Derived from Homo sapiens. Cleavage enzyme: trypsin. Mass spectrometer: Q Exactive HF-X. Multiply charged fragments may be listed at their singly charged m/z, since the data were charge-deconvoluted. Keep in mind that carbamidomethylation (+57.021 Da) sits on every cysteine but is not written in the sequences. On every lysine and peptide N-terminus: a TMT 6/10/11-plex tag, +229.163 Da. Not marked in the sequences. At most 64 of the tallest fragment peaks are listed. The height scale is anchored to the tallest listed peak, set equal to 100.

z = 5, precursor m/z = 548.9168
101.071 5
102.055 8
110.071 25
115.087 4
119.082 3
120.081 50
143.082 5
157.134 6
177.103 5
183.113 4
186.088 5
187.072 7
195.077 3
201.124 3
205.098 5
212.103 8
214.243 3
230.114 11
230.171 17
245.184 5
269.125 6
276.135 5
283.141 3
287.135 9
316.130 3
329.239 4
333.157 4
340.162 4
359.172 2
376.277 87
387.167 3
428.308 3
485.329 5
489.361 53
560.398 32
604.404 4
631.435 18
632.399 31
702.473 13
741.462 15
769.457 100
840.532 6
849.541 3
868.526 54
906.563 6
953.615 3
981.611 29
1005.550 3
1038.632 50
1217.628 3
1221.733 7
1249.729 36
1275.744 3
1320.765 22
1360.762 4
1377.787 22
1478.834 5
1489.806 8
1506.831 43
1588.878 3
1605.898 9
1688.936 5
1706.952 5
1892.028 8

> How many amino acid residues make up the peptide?
Residues: 23.

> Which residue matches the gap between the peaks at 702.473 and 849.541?
It works out to 147.068, which fits phenylalanine (F) (residue mass 147.068).

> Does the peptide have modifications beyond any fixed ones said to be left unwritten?
None.

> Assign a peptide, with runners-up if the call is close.
VVGFHVLGPNAGEVTQGFAAALK, 0.99

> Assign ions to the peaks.
376.277 y1; 489.361 y2; 245.184 y2++; 560.398 y3; 631.435 y4; 702.473 y5; 849.541 y6; 906.563 y7; 329.239 b1; 428.308 b2; 485.329 b3; 632.399 b4; 769.457 b5; 868.526 b6; 981.611 b7; 1038.632 b8; 1249.729 b10; 1320.765 b11; 1377.787 b12; 1506.831 b13; 1605.898 b14; 1706.952 b15; 1892.028 b17; 1360.762 b12-NH3; 1489.806 b13-NH3; 1588.878 b14-NH3; 1688.936 b15-H2O; 604.404 a4; 741.462 a5; 840.532 a6; 953.615 a7; 1221.733 a10; 1478.834 a13; 115.087 int(AA-CO); 143.082 int(AA); 177.103 int(GF-CO); 183.113 int(VT-H2O); 186.088 int(NA); 187.072 int(GE); 201.124 int(VT); 205.098 int(GF); 212.103 int(PN); 230.114 int(TQ); 269.125 int(GPN); 276.135 int(GFA); 283.141 int(PNA); 287.135 int(TQG); 333.157 int(QGF); 340.162 int(GPNA); 101.071 immonium Q; 102.055 immonium E; 110.071 immonium H; 120.081 immonium F; 230.171 whole tag

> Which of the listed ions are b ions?
b1, b2, b3, b4, b5, b6, b7, b8, b10, b11, b12, b13, b14, b15 and b17.

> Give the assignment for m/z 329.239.
The peak at m/z 329.239 is b1: the first residue (V), charge 1+.

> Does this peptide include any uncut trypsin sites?
No site was missed.